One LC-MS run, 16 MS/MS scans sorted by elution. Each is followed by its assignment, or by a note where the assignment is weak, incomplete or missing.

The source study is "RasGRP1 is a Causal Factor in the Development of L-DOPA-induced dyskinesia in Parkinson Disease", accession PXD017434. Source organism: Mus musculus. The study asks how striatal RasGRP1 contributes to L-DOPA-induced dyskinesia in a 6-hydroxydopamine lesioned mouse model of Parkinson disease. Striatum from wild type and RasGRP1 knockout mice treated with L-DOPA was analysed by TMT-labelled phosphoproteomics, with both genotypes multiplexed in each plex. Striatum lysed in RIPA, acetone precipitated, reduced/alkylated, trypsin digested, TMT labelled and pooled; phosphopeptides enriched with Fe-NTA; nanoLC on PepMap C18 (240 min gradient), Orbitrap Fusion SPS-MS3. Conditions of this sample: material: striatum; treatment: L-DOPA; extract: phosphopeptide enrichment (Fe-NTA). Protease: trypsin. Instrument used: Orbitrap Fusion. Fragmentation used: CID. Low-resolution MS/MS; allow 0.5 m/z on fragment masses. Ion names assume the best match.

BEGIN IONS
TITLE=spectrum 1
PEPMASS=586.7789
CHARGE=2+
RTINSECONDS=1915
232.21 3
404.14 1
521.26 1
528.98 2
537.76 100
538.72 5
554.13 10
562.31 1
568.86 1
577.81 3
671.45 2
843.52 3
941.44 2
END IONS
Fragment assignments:
y2 232.21
b7 941.44
b5-98 671.45
b7-98 843.52
precursor-98^2 537.76
precursor-18^2 577.81
ID: [TMT6plex]-IS[Phospho]TASGDGR - toss-up, 50% / [TMT6plex]-IST[Phospho]ASGDGR - long shot, 30% / [TMT6plex]-ISTAS[Phospho]GDGR - long shot, 5%
The peaks do not settle the modification site.
Source protein: Guanine nucleotide-binding protein G(s) subunit alpha isoforms XLas (Gnas, Q6R0H7); Residues: 1087-1095; Measured neutral mass: 1171.543 Da

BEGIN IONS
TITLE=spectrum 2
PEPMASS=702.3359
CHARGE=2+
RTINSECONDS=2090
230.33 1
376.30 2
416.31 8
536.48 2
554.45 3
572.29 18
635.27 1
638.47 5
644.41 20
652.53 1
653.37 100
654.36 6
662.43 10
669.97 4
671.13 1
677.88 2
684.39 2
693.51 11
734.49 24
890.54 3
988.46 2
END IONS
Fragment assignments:
y1 376.30
y2 536.48
y4 734.49
y6 988.46
b2 416.31
y6-98 890.54
b4-98 572.29
precursor-98^2 653.37
precursor-18^2 693.51
ID: [TMT6plex]-ADSS[Phospho]PTC[Carbamidomethyl]K[TMT6plex] - likely, 80% / [TMT6plex]-ADS[Phospho]SPTC[Carbamidomethyl]K[TMT6plex] - long shot, 15%
The peaks do not settle the modification site.
Source protein: FXYD domain-containing ion transport regulator (Fxyd7, Q6P8R9); Residues: 54-61; Measured neutral mass: 1402.657 Da

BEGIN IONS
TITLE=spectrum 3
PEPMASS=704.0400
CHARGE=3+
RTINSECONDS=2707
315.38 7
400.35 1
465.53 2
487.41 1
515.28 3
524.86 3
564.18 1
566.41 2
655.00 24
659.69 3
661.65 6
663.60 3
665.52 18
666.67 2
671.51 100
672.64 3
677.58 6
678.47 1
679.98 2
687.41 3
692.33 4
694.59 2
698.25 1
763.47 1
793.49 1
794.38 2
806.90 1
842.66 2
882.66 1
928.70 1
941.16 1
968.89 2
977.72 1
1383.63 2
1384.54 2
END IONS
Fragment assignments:
y3^2 315.38
b13-98 1383.63
b13-98^2 692.33
precursor-98^3 671.51
ID: [TMT6plex]-VASPSQGQVGSSS[Phospho]PK[TMT6plex]R - likely, 80% / [TMT6plex]-VASPSQGQVGS[Phospho]SSPK[TMT6plex]R - long shot, 5% / [TMT6plex]-VASPSQGQVGSS[Phospho]SPK[TMT6plex]R - long shot, 5%
The peaks do not settle the modification site.
Source protein: Plakophilin-4 (Pkp4, Q68FH0); Residues: 324-339; Measured neutral mass: 2109.098 Da

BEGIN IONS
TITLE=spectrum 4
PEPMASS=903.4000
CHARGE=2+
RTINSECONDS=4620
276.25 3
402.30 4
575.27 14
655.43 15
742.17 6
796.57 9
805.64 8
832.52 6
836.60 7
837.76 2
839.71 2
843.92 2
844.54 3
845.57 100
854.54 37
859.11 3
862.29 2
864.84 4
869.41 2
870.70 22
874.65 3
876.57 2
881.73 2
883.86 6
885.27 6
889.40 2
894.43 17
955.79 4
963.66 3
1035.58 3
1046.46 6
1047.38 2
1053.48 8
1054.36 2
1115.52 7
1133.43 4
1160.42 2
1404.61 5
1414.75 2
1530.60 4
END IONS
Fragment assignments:
y2 276.25
y5 575.27
y6 742.17
y9 1053.48
y12 1404.61
b2 402.30
b7 963.66
b12 1530.60
y9-18 1035.58
b5-98 655.43
b6-18 832.52
b8-18 1046.46
b9-98 1133.43
precursor-98^2 854.54
precursor-18^2 894.43
b8-18 M+1 1047.38
y9 M+1 1054.36
ID: [TMT6plex]-TAPSS[Phospho]PLTS[Phospho]PSDTR - likely, 70% / [TMT6plex]-TAPS[Phospho]SPLTS[Phospho]PSDTR - long shot, 10% / [TMT6plex]-TAPSS[Phospho]PLT[Phospho]SPSDTR - long shot, 5%
The peaks do not settle the modification site.
Source protein: Testis-expressed protein 2 (Tex2, Q6ZPJ0); Residues: 261-274; Measured neutral mass: 1804.785 Da

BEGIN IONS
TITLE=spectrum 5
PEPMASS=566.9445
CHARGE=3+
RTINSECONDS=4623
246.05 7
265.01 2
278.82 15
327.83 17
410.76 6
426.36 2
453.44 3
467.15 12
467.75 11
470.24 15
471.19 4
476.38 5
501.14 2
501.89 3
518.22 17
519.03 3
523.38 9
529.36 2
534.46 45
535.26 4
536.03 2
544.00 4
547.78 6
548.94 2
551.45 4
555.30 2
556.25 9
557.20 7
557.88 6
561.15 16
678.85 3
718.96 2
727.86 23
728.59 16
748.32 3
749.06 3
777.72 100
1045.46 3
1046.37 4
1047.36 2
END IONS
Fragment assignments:
y4 470.24
y6 748.32
y9 1045.46
y9^2 523.38
b3^2 327.83
b3-98 556.25
b3-98^2 278.82
b6-18^2 467.15
precursor-98^3 534.46
precursor-18^3 561.15
y4 M+1 471.19
ID: [TMT6plex]-SRT[Phospho]PSLPT[Phospho]PPTR - toss-up, 40% / [TMT6plex]-S[Phospho]RTPSLPT[Phospho]PPTR - long shot, 30% / [TMT6plex]-SRT[Phospho]PS[Phospho]LPTPPTR - long shot, 10%
The peaks do not settle the modification site.
Measured neutral mass: 1697.812 Da

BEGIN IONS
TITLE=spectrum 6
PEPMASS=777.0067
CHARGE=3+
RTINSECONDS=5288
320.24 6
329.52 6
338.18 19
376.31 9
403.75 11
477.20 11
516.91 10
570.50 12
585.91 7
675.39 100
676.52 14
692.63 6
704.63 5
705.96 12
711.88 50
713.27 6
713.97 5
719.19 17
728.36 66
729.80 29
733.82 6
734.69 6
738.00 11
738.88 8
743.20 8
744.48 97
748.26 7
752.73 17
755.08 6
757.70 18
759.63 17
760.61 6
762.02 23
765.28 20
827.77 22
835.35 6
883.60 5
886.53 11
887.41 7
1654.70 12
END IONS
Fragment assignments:
y1 376.31
y2 477.20
y4 675.39
y4^2 338.18
y5^2 403.75
y10^2 748.26
b6 835.35
b11^2 762.02
b12 1654.70
b11-98^2 713.27
b8-98^2 or y7^2 516.91
b12^2 or b13-98^2 827.77
precursor-98^3 744.48
y4 M+1 676.52
ID: [TMT6plex]-SENSSTQS[Phospho]S[Phospho]PEMPTTK[TMT6plex] - toss-up, 60% / [TMT6plex]-SENS[Phospho]STQSS[Phospho]PEMPTTK[TMT6plex] - long shot, 5% / [TMT6plex]-SENSST[Phospho]QSS[Phospho]PEMPTTK[TMT6plex] - long shot, 5%
The peaks do not settle the modification site.
Measured neutral mass: 2327.998 Da

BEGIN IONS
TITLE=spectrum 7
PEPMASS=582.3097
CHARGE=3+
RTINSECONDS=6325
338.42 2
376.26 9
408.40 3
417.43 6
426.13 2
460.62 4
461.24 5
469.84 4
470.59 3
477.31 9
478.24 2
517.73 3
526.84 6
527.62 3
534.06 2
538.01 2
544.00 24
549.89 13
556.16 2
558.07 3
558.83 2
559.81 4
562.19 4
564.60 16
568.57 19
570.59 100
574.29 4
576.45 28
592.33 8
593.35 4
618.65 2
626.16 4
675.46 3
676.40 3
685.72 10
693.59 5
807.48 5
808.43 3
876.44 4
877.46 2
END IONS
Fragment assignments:
y1 376.26
y2 477.31
y3 592.33
y7^2 469.84
b5 807.48
b11^2 685.72
y3-18 574.29
b6-18 876.44
b9-18^2 568.57
precursor-98^3 549.89
precursor-18^3 576.45
y2 M+1 478.24
y3 M+1 593.35
b5 M+1 808.43
b6-18 M+1 877.46
ID: [TMT6plex]-SLS[Phospho]PLSGTTDTK[TMT6plex] - likely, 80% / [TMT6plex]-S[Phospho]LSPLSGTTDTK[TMT6plex] - long shot, 10% / [TMT6plex]-SLSPLS[Phospho]GTTDTK[TMT6plex] - long shot, 5%
The peaks do not settle the modification site.
Source protein: Apoptotic chromatin condensation inducer in the nucleus (Acin1, Q9JIX8); Residues: 477-488; Measured neutral mass: 1743.907 Da

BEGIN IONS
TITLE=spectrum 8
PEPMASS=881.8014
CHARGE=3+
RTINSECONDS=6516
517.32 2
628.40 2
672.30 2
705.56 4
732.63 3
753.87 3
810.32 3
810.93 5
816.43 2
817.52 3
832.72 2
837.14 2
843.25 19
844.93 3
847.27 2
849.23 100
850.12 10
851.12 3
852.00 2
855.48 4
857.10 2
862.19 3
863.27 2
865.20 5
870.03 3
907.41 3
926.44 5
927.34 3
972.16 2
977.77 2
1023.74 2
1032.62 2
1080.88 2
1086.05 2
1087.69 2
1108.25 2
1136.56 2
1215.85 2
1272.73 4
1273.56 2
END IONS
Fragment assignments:
y4 732.63
y10 1272.73
y11^2 705.56
y14-98^2 844.93
b8-98 926.44
b10-98 1136.56
b18-98^2 972.16
precursor-98^3 849.23
b8-98 M+1 927.34
y10 M+1 1273.56
ID: [TMT6plex]-TVSPGSVS[Phospho]PIHGQGQAVENLK[TMT6plex] - very likely, 95%
PTMs: a TMT 6/10/11-plex tag on the N-terminus, phosphorylation on S8 and a TMT 6/10/11-plex tag on K21; Backbone bonds with an ion: 3 of 20; Measured neutral mass: 2642.382 Da

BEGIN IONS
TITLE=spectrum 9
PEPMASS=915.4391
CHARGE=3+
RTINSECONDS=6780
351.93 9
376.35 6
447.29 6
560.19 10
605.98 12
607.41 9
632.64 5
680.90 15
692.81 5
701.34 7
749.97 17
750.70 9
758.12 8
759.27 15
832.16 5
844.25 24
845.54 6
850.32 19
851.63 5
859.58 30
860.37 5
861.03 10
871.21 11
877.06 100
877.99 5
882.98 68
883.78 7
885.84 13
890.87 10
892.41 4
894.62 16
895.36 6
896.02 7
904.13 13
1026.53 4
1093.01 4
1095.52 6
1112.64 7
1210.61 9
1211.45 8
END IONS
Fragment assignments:
y1 376.35
y2 447.29
y3 560.19
y6 859.58
y7 1026.53
y9 1210.61
y9^2 605.98
y11^2 692.81
b2^2 351.93
b7^2 680.90
b15^2 1093.01
y8-18 1095.52
y9-98 1112.64
y14-18^2 896.02
b12-98^2 894.62
b9-18^2 or b9-17^2 759.27
precursor-98^3 882.98
y9 M+1 1211.45
ID: [TMT6plex]-K[TMT6plex]DSFS[Phospho]QESSPSS[Phospho]PSDLAK[TMT6plex] - long shot, 30% / [TMT6plex]-K[TMT6plex]DS[Phospho]FSQESSPSS[Phospho]PSDLAK[TMT6plex] - long shot, 25% / [TMT6plex]-K[TMT6plex]DSFSQESS[Phospho]PSS[Phospho]PSDLAK[TMT6plex] - long shot, 20%
The peaks do not settle the modification site.
Measured neutral mass: 2743.295 Da

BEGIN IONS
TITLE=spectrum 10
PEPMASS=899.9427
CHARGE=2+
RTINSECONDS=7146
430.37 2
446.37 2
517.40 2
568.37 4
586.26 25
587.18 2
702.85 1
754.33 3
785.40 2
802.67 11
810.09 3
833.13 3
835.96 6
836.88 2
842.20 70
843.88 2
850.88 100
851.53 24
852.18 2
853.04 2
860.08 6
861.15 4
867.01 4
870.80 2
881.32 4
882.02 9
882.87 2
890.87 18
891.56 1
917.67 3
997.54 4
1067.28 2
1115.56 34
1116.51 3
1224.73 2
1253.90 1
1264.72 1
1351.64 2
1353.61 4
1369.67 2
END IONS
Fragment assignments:
y4 446.37
y7 802.67
y8 917.67
y10 1115.56
b3 517.40
b7 997.54
b9 1224.73
b10 1353.61
b4-98 586.26
precursor-98^2 850.88
precursor-18^2 890.87
b4-98 M+1 587.18
y10 M+1 1116.51
ID: [TMT6plex]-SLSS[Phospho]PTDNLELSAR - near certain, 98%
PTMs: a TMT 6/10/11-plex tag on the N-terminus and phosphorylation on S4; Backbone bonds with an ion: 6 of 13; Source protein: ARF GTPase-activating protein GIT1 (Git1, Q68FF6); Residues: 368-381; Measured neutral mass: 1797.871 Da

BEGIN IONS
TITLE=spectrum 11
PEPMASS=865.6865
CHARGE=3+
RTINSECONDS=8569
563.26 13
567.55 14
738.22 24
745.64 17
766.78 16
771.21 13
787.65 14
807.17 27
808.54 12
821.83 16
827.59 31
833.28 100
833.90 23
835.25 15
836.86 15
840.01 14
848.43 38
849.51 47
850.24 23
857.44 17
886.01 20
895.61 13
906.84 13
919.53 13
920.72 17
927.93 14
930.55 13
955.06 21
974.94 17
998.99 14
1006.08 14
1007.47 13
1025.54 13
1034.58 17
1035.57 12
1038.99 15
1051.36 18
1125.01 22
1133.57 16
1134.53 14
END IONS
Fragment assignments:
y5 563.26
y7 807.17
y9 1051.36
b6 848.43
b7 919.53
b8 1034.58
b9 1133.57
b18^2 1125.01
b14-18^2 886.01
b17-98^2 1025.54
precursor-98^3 833.28
b8 M+1 1035.57
b9 M+1 1134.53
ID: [TMT6plex]-FLESAAADVS[Phospho]DEDEDEDTDGR - very likely, 85%
PTMs: a TMT 6/10/11-plex tag on the N-terminus and phosphorylation on S10; Backbone bonds with an ion: 8 of 20; Source protein: Striatin (Strn, O55106); Residues: 236-256; Measured neutral mass: 2594.038 Da

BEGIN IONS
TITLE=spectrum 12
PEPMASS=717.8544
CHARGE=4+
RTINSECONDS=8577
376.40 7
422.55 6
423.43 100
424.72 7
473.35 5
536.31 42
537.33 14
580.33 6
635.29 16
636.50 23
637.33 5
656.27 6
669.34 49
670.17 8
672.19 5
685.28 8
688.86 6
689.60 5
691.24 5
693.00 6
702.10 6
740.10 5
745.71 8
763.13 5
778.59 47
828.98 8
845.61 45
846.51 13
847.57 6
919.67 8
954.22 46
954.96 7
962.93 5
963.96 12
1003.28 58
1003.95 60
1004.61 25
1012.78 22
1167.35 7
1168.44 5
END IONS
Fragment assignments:
y1 376.40
y2 536.31
y3 635.29
y5 845.61
y5^2 423.43
b7^2 656.27
b11^2 919.67
b13^2 1012.78
b16^2 1167.35
b8-98^2 672.19
b13-98^2 963.96
b12-18^2 or y14-18^2 954.22
y2 M+1 537.33
y5 M+1 846.51
ID: [TMT6plex]-LK[TMT6plex]EDS[Phospho]EAES[Phospho]TESVPLVC[Carbamidomethyl]K[TMT6plex] - long shot, 30% / [TMT6plex]-LK[TMT6plex]EDS[Phospho]EAESTES[Phospho]VPLVC[Carbamidomethyl]K[TMT6plex] - long shot, 20% / [TMT6plex]-LK[TMT6plex]EDS[Phospho]EAEST[Phospho]ESVPLVC[Carbamidomethyl]K[TMT6plex] - long shot, 20% / [TMT6plex]-LK[TMT6plex]EDSEAES[Phospho]TES[Phospho]VPLVC[Carbamidomethyl]K[TMT6plex] - long shot, 10%
The peaks do not settle the modification site.
Measured neutral mass: 2867.388 Da

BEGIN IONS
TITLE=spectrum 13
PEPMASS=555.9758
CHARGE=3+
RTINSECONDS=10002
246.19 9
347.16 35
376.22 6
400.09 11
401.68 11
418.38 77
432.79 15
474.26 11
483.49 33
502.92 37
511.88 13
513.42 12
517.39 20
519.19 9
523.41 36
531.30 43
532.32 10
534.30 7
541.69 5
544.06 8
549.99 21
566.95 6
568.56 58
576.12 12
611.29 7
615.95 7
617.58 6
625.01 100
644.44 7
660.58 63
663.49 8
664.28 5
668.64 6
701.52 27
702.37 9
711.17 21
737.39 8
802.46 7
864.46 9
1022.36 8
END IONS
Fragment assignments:
y2 246.19
y3 347.16
y4 418.38
y5 531.30
y6 644.44
y7 701.52
y8 802.46
y8^2 401.68
b3 611.29
b6 864.46
b6^2 432.79
b7^2 483.49
b8 1022.36
b8^2 511.88
b9^2 568.56
b10^2 625.01
b11^2 660.58
b12^2 711.17
b7-18^2 474.26
b8-18^2 502.92
b10-98^2 576.12
b10-18^2 615.95
b3-98 or y5-18 513.42
b9-98^2 or y11-18^2 519.19
precursor-98^3 523.41
precursor-18^3 549.99
y5 M+1 532.32
y7 M+1 702.37
ID: [TMT6plex]-TLS[Phospho]GPVTGLLATAR - toss-up, 55% / [TMT6plex]-T[Phospho]LSGPVTGLLATAR - toss-up, 40%
The peaks do not settle the modification site.
Source protein: Caskin-1 (Caskin1, Q6P9K8); Residues: 1067-1080; Measured neutral mass: 1664.906 Da

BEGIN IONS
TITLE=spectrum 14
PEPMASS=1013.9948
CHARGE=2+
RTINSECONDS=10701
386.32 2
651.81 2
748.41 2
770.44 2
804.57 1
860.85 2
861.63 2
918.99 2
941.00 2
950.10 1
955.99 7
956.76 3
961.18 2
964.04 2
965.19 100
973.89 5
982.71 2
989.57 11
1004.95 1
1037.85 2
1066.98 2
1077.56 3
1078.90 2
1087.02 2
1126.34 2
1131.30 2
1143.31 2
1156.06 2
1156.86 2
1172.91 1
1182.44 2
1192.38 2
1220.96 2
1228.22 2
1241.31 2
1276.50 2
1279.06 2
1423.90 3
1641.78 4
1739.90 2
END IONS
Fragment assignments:
b6 861.63
b7 989.57
b13 1739.90
y13-98 1423.90
b13-98 1641.78
precursor-98^2 965.19
ID: [TMT6plex]-YLGQGLQYGS[Phospho]FTDLR - likely, 80% / [TMT6plex]-YLGQGLQYGSFT[Phospho]DLR - long shot, 10%
The peaks do not settle the modification site.
Source protein: Protein bassoon (Bsn, O88737); Residues: 2037-2051; Measured neutral mass: 2025.975 Da

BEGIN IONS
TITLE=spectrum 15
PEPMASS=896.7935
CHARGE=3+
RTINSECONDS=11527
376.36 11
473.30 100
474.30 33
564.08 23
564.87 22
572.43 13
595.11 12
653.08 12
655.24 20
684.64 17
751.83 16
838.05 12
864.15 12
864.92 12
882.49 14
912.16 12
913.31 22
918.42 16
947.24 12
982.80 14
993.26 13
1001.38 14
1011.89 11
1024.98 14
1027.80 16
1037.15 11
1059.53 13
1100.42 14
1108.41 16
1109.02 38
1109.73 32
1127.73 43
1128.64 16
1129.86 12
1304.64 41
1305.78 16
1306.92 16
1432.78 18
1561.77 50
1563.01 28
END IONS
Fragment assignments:
y1 376.36
y2 473.30
y3 572.43
y8 1127.73
y13^2 882.49
b10 1304.64
b10^2 653.08
b11 1432.78
b12 1561.77
b16^2 1001.38
b18^2 1109.02
y8-18 1109.73
precursor-98^3 864.15
y2 M+1 474.30
y8 M+1 1128.64
b10 M+1 1305.78
ID: [TMT6plex]-GFSFVASS[Phospho]LVQEPSQQDVPK[TMT6plex] - long shot, 35% / [TMT6plex]-GFS[Phospho]FVASSLVQEPSQQDVPK[TMT6plex] - long shot, 30% / [TMT6plex]-GFSFVAS[Phospho]SLVQEPSQQDVPK[TMT6plex] - long shot, 25%
The peaks do not settle the modification site.
Measured neutral mass: 2687.359 Da

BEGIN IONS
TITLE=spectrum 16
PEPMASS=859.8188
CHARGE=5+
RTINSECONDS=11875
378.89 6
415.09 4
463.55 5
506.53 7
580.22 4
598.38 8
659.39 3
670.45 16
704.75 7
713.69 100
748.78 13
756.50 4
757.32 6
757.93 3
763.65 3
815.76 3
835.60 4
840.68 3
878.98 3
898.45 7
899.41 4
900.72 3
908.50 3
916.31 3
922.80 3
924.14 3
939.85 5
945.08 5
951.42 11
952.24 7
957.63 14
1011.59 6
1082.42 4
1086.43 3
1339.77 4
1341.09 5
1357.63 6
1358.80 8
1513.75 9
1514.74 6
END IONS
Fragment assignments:
y4 659.39
y5 756.50
y5^2 378.89
y8 1011.59
y8^2 506.53
y12^2 713.69
b6 916.31
b12 1513.75
b6-18 898.45
a11 1357.63
b6-18 M+1 899.41
b12 M+1 1514.74
ID: [TMT6plex]-TS[Phospho]PSSFPSPSTQPPGPSWTATFDTVPMDAPTGPPVSK[TMT6plex] - long shot, 35% / [TMT6plex]-TSPS[Phospho]SFPSPSTQPPGPSWTATFDTVPMDAPTGPPVSK[TMT6plex] - long shot, 10% / [TMT6plex]-TSPSS[Phospho]FPSPSTQPPGPSWTATFDTVPMDAPTGPPVSK[TMT6plex] - long shot, 5%
The peaks do not settle the modification site.
Measured neutral mass: 4294.058 Da